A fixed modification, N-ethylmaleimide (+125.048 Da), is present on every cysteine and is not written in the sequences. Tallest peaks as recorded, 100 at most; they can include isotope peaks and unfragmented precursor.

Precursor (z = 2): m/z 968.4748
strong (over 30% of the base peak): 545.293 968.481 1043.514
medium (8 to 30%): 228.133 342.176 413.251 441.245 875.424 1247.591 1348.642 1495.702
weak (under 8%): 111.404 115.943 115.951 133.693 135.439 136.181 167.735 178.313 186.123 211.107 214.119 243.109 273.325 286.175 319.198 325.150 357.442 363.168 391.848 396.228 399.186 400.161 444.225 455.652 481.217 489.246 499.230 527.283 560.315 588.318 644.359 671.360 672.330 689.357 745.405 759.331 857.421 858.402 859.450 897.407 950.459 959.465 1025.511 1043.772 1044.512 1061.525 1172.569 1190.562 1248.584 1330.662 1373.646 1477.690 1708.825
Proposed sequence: VQNVFTGEW[+15.9949]NTVPETAK
Match confidence: 0.90
Modifications: oxidation on W9
Precursor error: -1.2 ppm
Backbone bonds with an ion: 12 of 16
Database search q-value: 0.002
Annotation: 186.123: internal-NV-CO | 211.107: b2-NH3 | 214.119: internal-NV | 228.133: b2 | 243.109: internal-QN | 319.198: y3 | 325.150: b3-NH3 | 342.176: b3 | 399.186: internal-PETA | 413.251: a4 | 441.245: b4 | 489.246: internal-QNVF | 527.283: y5-H2O | 545.293: y5 | 560.315: a5 | 588.318: b5 | 644.359: y6 | 671.360: b6-H2O | 672.330: b6-NH3 | 689.357: b6 | 745.405: y7 | 857.421: b8-H2O | 858.402: b8-NH3 | 859.450: y8 | 875.424: b8 | 959.465: precursor-H2O(2+) | 968.481: precursor(2+) | 1043.514: y9-H2O | 1044.512: y9-H2O 13C | 1061.525: y9 | 1172.569: y10-H2O | 1190.562: y10 | 1247.591: y11 | 1248.584: y11 13C | 1348.642: y12 | 1373.646: b12-H2O | 1477.690: y13-H2O | 1495.702: y13 | 1708.825: y15

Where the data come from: Species in the dataset: Yarrowia lipolytica and Rhodotorula toruloides. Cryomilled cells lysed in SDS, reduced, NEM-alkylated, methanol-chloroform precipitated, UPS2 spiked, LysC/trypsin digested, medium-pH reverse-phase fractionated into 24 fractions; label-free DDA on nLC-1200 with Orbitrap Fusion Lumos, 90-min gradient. Experimental condition: strain: IFO0880; material: cells; method: label-free data-dependent acquisition, Orbitrap Fusion Lumos. Proteolysis was carried out with trypsin. For these spectra the fragmentation method was HCD.